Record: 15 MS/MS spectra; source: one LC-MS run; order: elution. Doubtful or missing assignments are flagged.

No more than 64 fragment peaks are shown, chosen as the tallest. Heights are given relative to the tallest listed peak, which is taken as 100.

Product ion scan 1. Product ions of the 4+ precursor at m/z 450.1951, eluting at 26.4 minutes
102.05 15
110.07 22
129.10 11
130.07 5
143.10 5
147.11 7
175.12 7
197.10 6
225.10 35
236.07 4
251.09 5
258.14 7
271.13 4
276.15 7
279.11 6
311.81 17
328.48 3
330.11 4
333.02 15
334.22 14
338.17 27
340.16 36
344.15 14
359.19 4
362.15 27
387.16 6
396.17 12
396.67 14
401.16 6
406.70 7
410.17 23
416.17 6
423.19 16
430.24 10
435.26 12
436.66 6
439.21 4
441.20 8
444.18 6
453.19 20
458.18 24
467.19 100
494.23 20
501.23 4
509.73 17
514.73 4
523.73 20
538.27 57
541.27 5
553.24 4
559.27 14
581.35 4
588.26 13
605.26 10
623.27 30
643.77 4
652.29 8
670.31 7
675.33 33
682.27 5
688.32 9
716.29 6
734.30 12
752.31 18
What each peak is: 147.11 -> y1; 423.19 -> y3; 494.23 -> y4; 623.27 -> y5; 752.31 -> y6; 279.11 -> b2; 416.17 -> b3; 682.27 -> b5; 410.17 -> b6++; 467.19 -> b7++; 523.73 -> b8++; 588.26 -> b9++; 359.19 -> y3-CH4SO; 559.27 -> y5-CH4SO; 605.26 -> y5-H2O; 688.32 -> y6-CH4SO; 734.30 -> y6-H2O; 401.16 -> b6-H2O++; 458.18 -> b7-H2O++; 514.73 -> b8-H2O++; 643.77 -> b10-H2O++; 102.05 -> Imm-E; 110.07 -> Imm-H
Call: (+26)-DHHHEHNIEEAM(ox)EK (85%) / something unlisted (15%)
Precursor neutral mass: 1796.751 Da

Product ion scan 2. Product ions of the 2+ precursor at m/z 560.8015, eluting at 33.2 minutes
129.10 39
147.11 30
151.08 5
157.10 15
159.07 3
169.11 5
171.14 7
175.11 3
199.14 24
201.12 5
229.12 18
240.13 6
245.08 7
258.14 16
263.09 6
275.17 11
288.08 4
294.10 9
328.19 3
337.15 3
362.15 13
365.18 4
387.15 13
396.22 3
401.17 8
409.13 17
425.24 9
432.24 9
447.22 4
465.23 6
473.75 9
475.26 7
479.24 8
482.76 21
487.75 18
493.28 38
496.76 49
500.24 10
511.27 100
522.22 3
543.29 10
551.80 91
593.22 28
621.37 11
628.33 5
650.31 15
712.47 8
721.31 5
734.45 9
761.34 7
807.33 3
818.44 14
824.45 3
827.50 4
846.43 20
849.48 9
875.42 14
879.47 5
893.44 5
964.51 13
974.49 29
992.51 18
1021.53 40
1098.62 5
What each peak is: none made
Call: none found
Precursor neutral mass: 1119.588 Da

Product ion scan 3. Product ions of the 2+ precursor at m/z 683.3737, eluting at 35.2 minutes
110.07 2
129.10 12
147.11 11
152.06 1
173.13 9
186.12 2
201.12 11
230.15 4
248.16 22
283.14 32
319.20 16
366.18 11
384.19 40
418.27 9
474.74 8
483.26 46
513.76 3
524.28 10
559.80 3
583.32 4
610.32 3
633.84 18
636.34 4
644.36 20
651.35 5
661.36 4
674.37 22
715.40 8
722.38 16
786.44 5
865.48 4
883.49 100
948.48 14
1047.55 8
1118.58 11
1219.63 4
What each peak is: 147.11 -> y1; 248.16 -> y2; 319.20 -> y3; 418.27 -> y4; 644.36 -> y6; 715.40 -> y7; 786.44 -> y8; 883.49 -> y9; 583.32 -> y12++; 633.84 -> y13++; 201.12 -> b2; 483.26 -> b5; 651.35 -> b7; 722.38 -> b8; 948.48 -> b10; 474.74 -> b10++; 1047.55 -> b11; 524.28 -> b11++; 1118.58 -> b12; 559.80 -> b12++; 1219.63 -> b13; 610.32 -> b13++; 129.10 -> y1-H2O; 230.15 -> y2-H2O; 865.48 -> y9-H2O; 173.13 -> a2; 674.37 -> p-H2O++; 186.12 -> internal GK; 283.14 -> internal D(-h2o)GK; 384.19 -> internal TD(-h2o)GK
Call: VTD(-h2o)GKPAAPEVATK (85%) / something unlisted (15%)
Precursor neutral mass: 1364.733 Da

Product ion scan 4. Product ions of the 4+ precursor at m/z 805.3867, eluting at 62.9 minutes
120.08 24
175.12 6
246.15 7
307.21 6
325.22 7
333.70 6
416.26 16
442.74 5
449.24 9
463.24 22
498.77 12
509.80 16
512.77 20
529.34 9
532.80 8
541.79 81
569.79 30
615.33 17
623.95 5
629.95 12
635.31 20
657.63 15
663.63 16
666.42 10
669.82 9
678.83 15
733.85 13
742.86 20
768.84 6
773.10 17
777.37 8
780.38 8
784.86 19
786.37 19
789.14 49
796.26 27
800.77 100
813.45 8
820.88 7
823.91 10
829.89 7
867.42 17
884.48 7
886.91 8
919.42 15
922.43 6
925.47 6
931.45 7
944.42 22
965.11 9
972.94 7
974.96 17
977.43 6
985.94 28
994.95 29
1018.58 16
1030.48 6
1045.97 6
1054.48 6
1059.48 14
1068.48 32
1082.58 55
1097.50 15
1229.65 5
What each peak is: 175.12 -> y1; 416.26 -> y4; 529.34 -> y5; 333.70 -> y6++; 813.45 -> y7; 884.48 -> y8; 442.74 -> y8++; 1082.58 -> y10; 541.79 -> y10++; 1229.65 -> y11; 615.33 -> y11++; 780.38 -> y14++; 823.91 -> y15++; 867.42 -> y16++; 931.45 -> y17++; 974.96 -> y18++; 1097.50 -> y20++; 919.42 -> y25+++; 965.11 -> y26+++; 1030.48 -> y28+++; 325.22 -> b3; 925.47 -> b8; 463.24 -> b8++; 512.77 -> b9++; 569.79 -> b10++; 635.31 -> b11++; 678.83 -> b12++; 742.86 -> b13++; 786.37 -> b14++; 829.89 -> b15++; 886.91 -> b16++; 944.42 -> b17++; 629.95 -> b17+++; 994.95 -> b18++; 663.63 -> b18+++; 1068.48 -> b19++; 1018.58 -> y10-CH4SO; 509.80 -> y10-CH4SO++; 307.21 -> b3-H2O; 669.82 -> b12-H2O++; 733.85 -> b13-H2O++; 777.37 -> b14-H2O++; 820.88 -> b15-H2O++; 985.94 -> b18-H2O++; 1059.48 -> b19-H2O++; 789.14 -> p-CH4SO++++; 120.08 -> Imm-F
Call: KPVHPNDHVNMSQSSNDTFPTAM(ox)HIAVAR at M+1 (99%)
Precursor neutral mass: 3217.518 Da (M+1 peak)

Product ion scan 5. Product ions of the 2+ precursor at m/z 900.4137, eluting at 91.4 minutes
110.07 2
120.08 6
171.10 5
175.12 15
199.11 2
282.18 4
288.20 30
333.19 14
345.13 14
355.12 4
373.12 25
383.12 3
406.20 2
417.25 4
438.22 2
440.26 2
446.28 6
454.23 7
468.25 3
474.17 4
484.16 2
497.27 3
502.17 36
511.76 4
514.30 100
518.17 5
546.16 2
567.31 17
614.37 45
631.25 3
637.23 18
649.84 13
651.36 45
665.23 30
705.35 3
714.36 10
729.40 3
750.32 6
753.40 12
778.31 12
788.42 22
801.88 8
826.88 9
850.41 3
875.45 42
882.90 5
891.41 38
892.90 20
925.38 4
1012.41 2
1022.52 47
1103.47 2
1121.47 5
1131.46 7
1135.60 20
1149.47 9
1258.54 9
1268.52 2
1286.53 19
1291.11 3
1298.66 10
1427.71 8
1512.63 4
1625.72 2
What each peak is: 175.12 -> y1; 288.20 -> y2; 417.25 -> y3; 514.30 -> y4; 651.36 -> y5; 788.42 -> y6; 875.45 -> y7; 1022.52 -> y8; 511.76 -> y8++; 631.25 -> b4; 778.31 -> b5; 925.38 -> b6; 1012.41 -> b7; 1149.47 -> b8; 1286.53 -> b9; 1512.63 -> b11; 1625.72 -> b12; 497.27 -> y4-NH3; 1131.46 -> b8-H2O; 1268.52 -> b9-H2O; 750.32 -> a5; 1121.47 -> a8; 1258.54 -> a9; 891.41 -> p-H2O++; 110.07 -> Imm-H; 120.08 -> Imm-F
Call: (fo)-FYEYFFSHHPELR (70%) / something unlisted (30%)
Precursor neutral mass: 1798.813 Da

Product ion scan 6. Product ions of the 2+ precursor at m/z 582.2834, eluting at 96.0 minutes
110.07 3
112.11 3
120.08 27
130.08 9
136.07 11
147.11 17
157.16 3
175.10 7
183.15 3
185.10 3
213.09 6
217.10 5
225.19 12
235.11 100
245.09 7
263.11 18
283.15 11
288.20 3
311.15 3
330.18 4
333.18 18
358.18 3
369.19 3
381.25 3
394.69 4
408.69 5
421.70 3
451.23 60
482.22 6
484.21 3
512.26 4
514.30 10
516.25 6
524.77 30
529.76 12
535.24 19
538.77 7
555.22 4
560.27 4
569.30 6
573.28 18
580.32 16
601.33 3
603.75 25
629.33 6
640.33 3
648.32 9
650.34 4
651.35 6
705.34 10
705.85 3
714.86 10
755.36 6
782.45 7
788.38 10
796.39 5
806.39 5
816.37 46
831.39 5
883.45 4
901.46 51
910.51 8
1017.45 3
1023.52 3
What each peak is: 147.11 -> y1; 333.18 -> y3; 535.24 -> y5; 648.32 -> y6; 705.34 -> y7; 788.38 -> y8; 394.69 -> y8++; 901.46 -> y9; 451.23 -> y9++; 524.77 -> y10++; 263.11 -> b2; 516.25 -> b5; 629.33 -> b6; 831.39 -> b8; 1017.45 -> b10; 883.45 -> y9-H2O; 245.09 -> b2-H2O; 358.18 -> b3-H2O; 235.11 -> a2; 601.33 -> a6; 573.28 -> p-H2O++; 120.08 -> Imm-F
Call: DFLT(-h2o)GLSDADK (75%) / something unlisted (25%)
Precursor neutral mass: 1162.552 Da

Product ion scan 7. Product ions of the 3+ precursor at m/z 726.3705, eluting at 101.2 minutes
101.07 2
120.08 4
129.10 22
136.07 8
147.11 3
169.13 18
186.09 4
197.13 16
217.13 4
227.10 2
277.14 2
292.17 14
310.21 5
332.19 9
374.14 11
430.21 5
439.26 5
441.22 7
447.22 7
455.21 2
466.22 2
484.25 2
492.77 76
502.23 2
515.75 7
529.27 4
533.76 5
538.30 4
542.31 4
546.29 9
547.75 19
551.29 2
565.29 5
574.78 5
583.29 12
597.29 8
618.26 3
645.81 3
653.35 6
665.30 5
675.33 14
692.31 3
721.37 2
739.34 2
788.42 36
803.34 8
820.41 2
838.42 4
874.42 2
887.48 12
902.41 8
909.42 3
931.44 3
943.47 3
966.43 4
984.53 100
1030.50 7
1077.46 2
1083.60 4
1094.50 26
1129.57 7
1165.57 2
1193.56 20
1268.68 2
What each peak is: 332.19 -> y3; 447.22 -> y4; 546.29 -> y5; 675.33 -> y6; 788.42 -> y7; 887.48 -> y8; 984.53 -> y9; 492.77 -> y9++; 1083.60 -> y10; 542.31 -> y10++; 1268.68 -> y12; 943.47 -> y17++; 292.17 -> b2; 665.30 -> b5; 909.42 -> b7; 455.21 -> b7++; 1094.50 -> b9; 547.75 -> b9++; 1193.56 -> b10; 597.29 -> b10++; 645.81 -> b11++; 129.10 -> y1-H2O; 1030.50 -> b9-CH4SO; 1077.46 -> b9-NH3; 1129.57 -> b10-CH4SO; 1165.57 -> a10; 186.09 -> internal GQ; 197.13 -> internal VP; 227.10 -> internal PE; 374.14 -> internal PEM(ox); 430.21 -> internal PFGQ; 439.26 -> internal PVLE; 502.23 -> internal KPEM(ox); 529.27 -> internal PFGQV; 618.26 -> internal PEM(ox)PF; 653.35 -> internal PVLEVD; 101.07 -> Imm-Q; 120.08 -> Imm-F; 136.07 -> Imm-Y
Call: YKPEM(ox)PFGQVPVLEVDGQK (60%) / YKP(ox)EMPFGQVPVLEVDGQK (15%) / something unlisted (25%)
Precursor neutral mass: 2176.090 Da

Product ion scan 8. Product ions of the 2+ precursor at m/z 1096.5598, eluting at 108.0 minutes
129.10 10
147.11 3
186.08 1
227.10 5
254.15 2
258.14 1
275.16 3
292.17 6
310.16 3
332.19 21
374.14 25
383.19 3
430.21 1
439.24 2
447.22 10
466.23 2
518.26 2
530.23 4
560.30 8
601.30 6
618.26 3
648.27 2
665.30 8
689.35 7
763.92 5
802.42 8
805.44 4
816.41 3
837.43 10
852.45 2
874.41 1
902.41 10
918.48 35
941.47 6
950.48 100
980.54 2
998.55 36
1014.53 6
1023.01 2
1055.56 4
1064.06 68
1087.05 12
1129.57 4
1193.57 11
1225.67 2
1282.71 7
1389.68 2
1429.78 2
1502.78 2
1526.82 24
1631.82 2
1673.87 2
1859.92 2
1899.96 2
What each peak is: 147.11 -> y1; 332.19 -> y3; 447.22 -> y4; 560.30 -> y5; 689.35 -> y6; 998.55 -> y9; 1225.67 -> y11; 1282.71 -> y12; 1429.78 -> y13; 1526.82 -> y14; 763.92 -> y14++; 1673.87 -> y15; 837.43 -> y15++; 1899.96 -> y17; 950.48 -> y17++; 1014.53 -> y18++; 292.17 -> b2; 518.26 -> b4; 665.30 -> b5; 1193.57 -> b10; 1389.68 -> b12; 1502.78 -> b13; 1631.82 -> b14; 816.41 -> b14++; 1859.92 -> b16; 1023.01 -> b18++; 129.10 -> y1-H2O; 258.14 -> y2-NH3; 980.54 -> y9-H2O; 918.48 -> y17-CH4SO++; 941.47 -> y17-H2O++; 601.30 -> b5-CH4SO; 648.27 -> b5-NH3; 1129.57 -> b10-CH4SO; 1064.06 -> p-CH4SO++; 1087.05 -> p-H2O++; 227.10 -> internal PE; 374.14 -> internal PEM(ox); 430.21 -> internal PFGQ; 618.26 -> internal PEM(ox)PF
Call: YKPEM(ox)PFGQVPVLEIDGQK at M+1 (99%)
Precursor neutral mass: 2191.105 Da (M+1 peak)

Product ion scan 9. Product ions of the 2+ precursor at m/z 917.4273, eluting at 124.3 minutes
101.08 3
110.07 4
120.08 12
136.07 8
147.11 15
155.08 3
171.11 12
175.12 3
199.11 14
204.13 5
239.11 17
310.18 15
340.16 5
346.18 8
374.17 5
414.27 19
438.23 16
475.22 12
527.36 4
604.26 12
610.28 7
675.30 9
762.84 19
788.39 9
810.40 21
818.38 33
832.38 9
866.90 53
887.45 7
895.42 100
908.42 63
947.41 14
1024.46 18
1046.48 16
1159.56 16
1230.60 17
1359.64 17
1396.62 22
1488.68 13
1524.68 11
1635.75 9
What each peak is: 147.11 -> y1; 310.18 -> y2; 438.23 -> y3; 610.28 -> y5; 810.40 -> y7; 947.41 -> y8; 1046.48 -> y9; 1159.56 -> y10; 1230.60 -> y11; 1359.64 -> y12; 1488.68 -> y13; 1635.75 -> y14; 818.38 -> y14++; 866.90 -> y15++; 199.11 -> b2; 346.18 -> b3; 475.22 -> b4; 604.26 -> b5; 675.30 -> b6; 788.39 -> b7; 887.45 -> b8; 1024.46 -> b9; 1396.62 -> b13; 1524.68 -> b14; 171.11 -> a2; 908.42 -> p-H2O++; 374.17 -> internal PFE; 120.08 -> Imm-F; 136.07 -> Imm-Y
Call: TPFEEALVDSIGDQYK and a sodium ion in place of a proton (+21.982 Da), position not fixed by the fragments (90%)
Precursor neutral mass: 1832.840 Da

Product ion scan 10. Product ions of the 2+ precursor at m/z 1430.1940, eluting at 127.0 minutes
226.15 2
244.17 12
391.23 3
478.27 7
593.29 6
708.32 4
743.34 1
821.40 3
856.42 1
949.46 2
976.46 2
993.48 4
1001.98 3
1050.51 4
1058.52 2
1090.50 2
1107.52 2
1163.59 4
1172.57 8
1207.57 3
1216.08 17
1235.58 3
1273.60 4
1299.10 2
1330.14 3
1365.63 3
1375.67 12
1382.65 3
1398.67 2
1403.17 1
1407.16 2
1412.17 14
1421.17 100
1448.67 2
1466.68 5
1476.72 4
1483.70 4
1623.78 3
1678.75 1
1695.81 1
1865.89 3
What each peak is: 244.17 -> y2; 391.23 -> y3; 478.27 -> y4; 593.29 -> y5; 708.32 -> y6; 821.40 -> y7; 949.46 -> y8; 1050.51 -> y9; 1163.59 -> y10; 1375.67 -> y12; 1476.72 -> y13; 1623.78 -> y14; 1865.89 -> y16; 1001.98 -> y17++; 1058.52 -> y18++; 1172.57 -> y20++; 1216.08 -> y21++; 1273.60 -> y22++; 1330.14 -> y23++; 743.34 -> b7; 856.42 -> b8; 993.48 -> b9; 1107.52 -> b10; 1235.58 -> b11; 1382.65 -> b12; 1483.70 -> b13; 226.15 -> y2-H2O; 1207.57 -> y21-NH3++; 976.46 -> b9-NH3; 1090.50 -> b10-NH3; 1365.63 -> b12-NH3; 1466.68 -> b13-NH3; 1678.75 -> b15-NH3; 1299.10 -> b23-H2O++; 1421.17 -> p-NH3++
Call: QAIDSPMLHNQFTPDITQIDDSFPK at M+1 (99%)
Precursor neutral mass: 2858.373 Da (M+1 peak)

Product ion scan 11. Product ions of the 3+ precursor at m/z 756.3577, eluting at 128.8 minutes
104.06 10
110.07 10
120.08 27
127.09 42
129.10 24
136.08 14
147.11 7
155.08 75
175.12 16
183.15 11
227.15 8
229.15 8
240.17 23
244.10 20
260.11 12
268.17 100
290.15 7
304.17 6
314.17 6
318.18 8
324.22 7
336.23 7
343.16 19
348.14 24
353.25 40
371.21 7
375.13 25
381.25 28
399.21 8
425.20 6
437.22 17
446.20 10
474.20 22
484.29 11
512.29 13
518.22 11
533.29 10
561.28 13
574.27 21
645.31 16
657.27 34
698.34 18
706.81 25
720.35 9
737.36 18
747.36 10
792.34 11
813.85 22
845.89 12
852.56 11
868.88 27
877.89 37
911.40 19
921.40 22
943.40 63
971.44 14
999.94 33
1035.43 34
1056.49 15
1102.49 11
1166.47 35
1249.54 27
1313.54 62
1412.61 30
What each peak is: 175.12 -> y1; 290.15 -> y2; 574.27 -> y4; 645.31 -> y5; 792.34 -> y6; 921.40 -> y7; 1035.43 -> y8; 518.22 -> y8++; 1166.47 -> y9; 1313.54 -> y10; 657.27 -> y10++; 1412.61 -> y11; 706.81 -> y11++; 813.85 -> y13++; 877.89 -> y14++; 943.40 -> y15++; 999.94 -> y16++; 1056.49 -> y17++; 155.08 -> b2; 268.17 -> b3; 381.25 -> b4; 512.29 -> b5; 1249.54 -> y10-CH4SO; 845.89 -> y14-CH4SO++; 868.88 -> y14-H2O++; 911.40 -> y15-CH4SO++; 737.36 -> b7-H2O; 127.09 -> a2; 240.17 -> a3; 353.25 -> a4; 484.29 -> a5; 260.11 -> internal MQ; 314.17 -> internal DVV; 343.16 -> internal QDV; 375.13 -> internal MQD; 474.20 -> internal MQDV; 110.07 -> Imm-H; 120.08 -> Imm-F
Call: GPLLMQDVVFMNEM(ox)AHFDR at M+1 (99%)
Precursor neutral mass: 2266.051 Da (M+1 peak)

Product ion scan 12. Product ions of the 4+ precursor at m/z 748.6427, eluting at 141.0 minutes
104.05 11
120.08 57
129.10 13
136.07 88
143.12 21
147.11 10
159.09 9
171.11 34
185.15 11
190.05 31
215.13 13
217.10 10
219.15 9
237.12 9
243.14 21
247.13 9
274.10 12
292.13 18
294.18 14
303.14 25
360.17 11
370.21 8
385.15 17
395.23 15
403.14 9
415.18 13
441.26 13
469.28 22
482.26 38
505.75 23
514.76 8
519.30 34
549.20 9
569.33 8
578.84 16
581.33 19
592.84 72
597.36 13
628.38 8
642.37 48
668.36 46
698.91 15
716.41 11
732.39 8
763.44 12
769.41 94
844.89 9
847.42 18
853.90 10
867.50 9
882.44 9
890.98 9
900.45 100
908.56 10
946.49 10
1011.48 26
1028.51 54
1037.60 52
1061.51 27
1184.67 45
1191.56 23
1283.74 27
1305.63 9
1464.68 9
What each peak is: 147.11 -> y1; 294.18 -> y2; 395.23 -> y3; 482.26 -> y4; 581.33 -> y5; 668.36 -> y6; 769.41 -> y7; 900.45 -> y8; 1028.51 -> y9; 514.76 -> y9++; 1191.56 -> y10; 1464.68 -> y13; 853.90 -> y15++; 469.28 -> b5; 908.56 -> b9; 1037.60 -> b10; 519.30 -> b10++; 1184.67 -> b11; 592.84 -> b11++; 1283.74 -> b12; 642.37 -> b12++; 698.91 -> b13++; 763.44 -> b14++; 129.10 -> y1-H2O; 882.44 -> y8-H2O; 1011.48 -> y9-NH3; 505.75 -> y9-H2O++; 844.89 -> y15-H2O++; 890.98 -> b17-H2O++; 143.12 -> a2; 243.14 -> internal LE; 274.10 -> internal GDT; 292.13 -> internal YQ; 370.21 -> internal AANL; 403.14 -> internal EGDT; 415.18 -> internal LEGD; 104.05 -> Imm-M; 120.08 -> Imm-F; 136.07 -> Imm-Y
Call: VAANLKPTLEFVLEGDTYQMTSVSTFK at M+2 (90%)
Precursor neutral mass: 2990.542 Da (M+2 peak)

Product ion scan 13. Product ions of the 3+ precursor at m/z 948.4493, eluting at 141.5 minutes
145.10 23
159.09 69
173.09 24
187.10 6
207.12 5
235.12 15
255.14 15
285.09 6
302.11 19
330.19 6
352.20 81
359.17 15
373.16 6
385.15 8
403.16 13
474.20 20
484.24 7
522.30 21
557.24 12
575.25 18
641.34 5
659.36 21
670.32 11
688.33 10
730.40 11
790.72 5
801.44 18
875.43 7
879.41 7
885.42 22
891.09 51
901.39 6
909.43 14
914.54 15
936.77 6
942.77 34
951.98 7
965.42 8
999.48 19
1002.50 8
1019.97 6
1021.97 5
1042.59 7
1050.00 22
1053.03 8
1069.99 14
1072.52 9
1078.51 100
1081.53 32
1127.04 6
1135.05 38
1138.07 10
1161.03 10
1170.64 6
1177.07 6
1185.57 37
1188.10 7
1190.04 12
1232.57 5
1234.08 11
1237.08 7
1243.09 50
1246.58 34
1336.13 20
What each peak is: 255.14 -> y2; 352.20 -> y3; 522.30 -> y5; 659.36 -> y6; 330.19 -> y6++; 730.40 -> y7; 801.44 -> y8; 1042.59 -> y10; 1170.64 -> y11; 999.48 -> y18++; 1050.00 -> y19++; 1078.51 -> y20++; 1135.05 -> y21++; 1185.57 -> y22++; 1243.09 -> y23++; 1336.13 -> y24++; 891.09 -> y24+++; 173.09 -> b2; 359.17 -> b3; 474.20 -> b4; 575.25 -> b5; 688.33 -> b6; 1190.04 -> b22++; 1246.58 -> b23++; 641.34 -> y12-NH3++; 1069.99 -> y20-NH3++; 1177.07 -> y22-NH3++; 1234.08 -> y23-H2O++; 557.24 -> b5-H2O; 670.32 -> b6-H2O; 145.10 -> a2; 942.77 -> p-NH3+++; 207.12 -> internal PH-CO; 235.12 -> internal PH; 302.11 -> internal WD; 385.15 -> internal WDT-H2O; 403.16 -> internal WDT; 159.09 -> Imm-W
Call: TAWDTLGTTFNDEAQQQLAAHGLPHV with a sodium ion in place of a proton (+21.982 Da); the site is not settled (90%)
Precursor neutral mass: 2842.326 Da

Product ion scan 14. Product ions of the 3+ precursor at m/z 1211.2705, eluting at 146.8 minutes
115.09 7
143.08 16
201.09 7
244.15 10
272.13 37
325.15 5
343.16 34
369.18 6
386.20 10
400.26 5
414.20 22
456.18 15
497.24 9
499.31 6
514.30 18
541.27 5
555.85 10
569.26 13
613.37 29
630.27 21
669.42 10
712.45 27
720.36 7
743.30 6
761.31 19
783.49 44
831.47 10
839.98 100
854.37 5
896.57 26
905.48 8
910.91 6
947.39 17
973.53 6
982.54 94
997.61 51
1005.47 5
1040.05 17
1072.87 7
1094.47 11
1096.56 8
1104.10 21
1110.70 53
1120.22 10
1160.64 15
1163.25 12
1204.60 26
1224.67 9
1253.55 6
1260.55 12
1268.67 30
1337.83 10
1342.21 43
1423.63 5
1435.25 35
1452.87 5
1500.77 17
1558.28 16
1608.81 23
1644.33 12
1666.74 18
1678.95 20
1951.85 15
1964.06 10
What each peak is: 613.37 -> y5; 712.45 -> y6; 783.49 -> y7; 896.57 -> y8; 997.61 -> y9; 499.31 -> y9++; 1110.70 -> y10; 555.85 -> y10++; 1337.83 -> y12; 669.42 -> y12++; 1452.87 -> y13; 1678.95 -> y15; 839.98 -> y15++; 1964.06 -> y18; 982.54 -> y18++; 1040.05 -> y19++; 1104.10 -> y20++; 1160.64 -> y21++; 1268.67 -> y23++; 1342.21 -> y24++; 1435.25 -> y25++; 1500.77 -> y26++; 1558.28 -> y27++; 1608.81 -> y28++; 1644.33 -> y29++; 1163.25 -> y31+++; 143.08 -> b2; 272.13 -> b3; 343.16 -> b4; 414.20 -> b5; 630.27 -> b7; 761.31 -> b8; 947.39 -> b9; 1094.47 -> b10; 1423.63 -> b13; 1666.74 -> b15; 910.91 -> b17++; 1951.85 -> b18; 1260.55 -> b23++; 831.47 -> y15-NH3++; 973.53 -> y18-H2O++; 325.15 -> b4-H2O; 497.24 -> b6-H2O; 743.30 -> b8-H2O; 115.09 -> a2; 386.20 -> a5; 1204.60 -> p-H2O+++; 201.09 -> internal AE; 456.18 -> internal PEDN; 569.26 -> internal PEDNI
Call: AAEAATDMWFSELKDPGMPEDNILTLAVVNRPK at M+2 (99%)
Precursor neutral mass: 3630.790 Da (M+2 peak)

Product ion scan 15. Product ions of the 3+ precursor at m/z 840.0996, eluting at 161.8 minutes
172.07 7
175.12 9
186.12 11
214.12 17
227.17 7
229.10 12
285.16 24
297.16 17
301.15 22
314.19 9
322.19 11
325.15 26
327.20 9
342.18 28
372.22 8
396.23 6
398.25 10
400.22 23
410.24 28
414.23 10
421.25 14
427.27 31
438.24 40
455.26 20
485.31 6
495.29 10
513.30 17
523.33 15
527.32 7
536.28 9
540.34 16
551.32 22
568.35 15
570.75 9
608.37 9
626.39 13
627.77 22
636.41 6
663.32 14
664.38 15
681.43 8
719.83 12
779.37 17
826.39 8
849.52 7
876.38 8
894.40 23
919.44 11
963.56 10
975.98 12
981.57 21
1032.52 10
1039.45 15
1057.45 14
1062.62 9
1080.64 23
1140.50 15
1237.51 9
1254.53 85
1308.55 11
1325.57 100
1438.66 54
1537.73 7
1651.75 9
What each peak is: 175.12 -> y1; 322.19 -> y2; 421.25 -> y3; 536.28 -> y4; 779.37 -> y6; 894.40 -> y7; 1057.45 -> y8; 1140.50 -> y9; 570.75 -> y9++; 1254.53 -> y10; 627.77 -> y10++; 1325.57 -> y11; 1438.66 -> y12; 719.83 -> y12++; 1537.73 -> y13; 1651.75 -> y14; 826.39 -> y14++; 919.44 -> y16++; 975.98 -> y17++; 1032.52 -> y18++; 285.16 -> b3; 342.18 -> b4; 455.26 -> b5; 568.35 -> b6; 681.43 -> b7; 981.57 -> b10; 1080.64 -> b11; 876.38 -> y7-H2O; 1039.45 -> y8-H2O; 1237.51 -> y10-NH3; 1308.55 -> y11-NH3; 325.15 -> b4-NH3; 438.24 -> b5-NH3; 551.32 -> b6-NH3; 849.52 -> b9-H2O; 963.56 -> b10-H2O; 1062.62 -> b11-H2O; 427.27 -> a5; 172.07 -> internal GN; 214.12 -> internal VN; 227.17 -> internal LL; 301.15 -> internal SVN; 327.20 -> internal NVL; 400.22 -> internal SVNV; 414.23 -> internal LSVN
Call: LGNGLLLSVNVLANT(-h2o)YDNEDVFR (85%) / something unlisted (15%)
Precursor neutral mass: 2517.277 Da

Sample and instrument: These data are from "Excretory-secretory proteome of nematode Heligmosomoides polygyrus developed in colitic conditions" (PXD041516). The specimen is from Heligmosomoides polygyrus bakeri. The peptides come from proteins digested with trypsin. Instrument | LTQ Orbitrap Elite.